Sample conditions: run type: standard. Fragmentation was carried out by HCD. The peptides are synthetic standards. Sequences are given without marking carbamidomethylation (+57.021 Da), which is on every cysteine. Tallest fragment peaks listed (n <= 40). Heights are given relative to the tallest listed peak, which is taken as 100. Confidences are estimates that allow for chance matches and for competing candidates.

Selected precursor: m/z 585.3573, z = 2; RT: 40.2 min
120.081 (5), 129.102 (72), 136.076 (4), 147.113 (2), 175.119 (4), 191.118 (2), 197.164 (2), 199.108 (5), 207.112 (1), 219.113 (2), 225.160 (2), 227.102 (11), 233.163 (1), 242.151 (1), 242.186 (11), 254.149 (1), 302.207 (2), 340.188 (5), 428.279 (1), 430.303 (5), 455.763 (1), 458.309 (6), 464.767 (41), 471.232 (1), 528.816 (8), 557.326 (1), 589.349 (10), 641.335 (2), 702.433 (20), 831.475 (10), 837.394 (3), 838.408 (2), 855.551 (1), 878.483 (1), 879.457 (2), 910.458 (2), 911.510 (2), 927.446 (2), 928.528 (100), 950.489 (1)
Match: LKPELMGLIR (prob. 99%)
Mods: none; Intensity explained: 66%; Neutral mass: 1168.700 Da
Peak labels:
175.12 y1
199.11 int. PE-CO
225.16 b2-NH3
227.10 int. PE
242.19 b2
340.19 int. PEL
455.76 y8-H2O++
458.31 y4
464.77 y8++
528.82 y9++
589.35 y5
641.34 int. PELMGL
702.43 y6
831.48 y7
911.51 y8-NH3
928.53 y8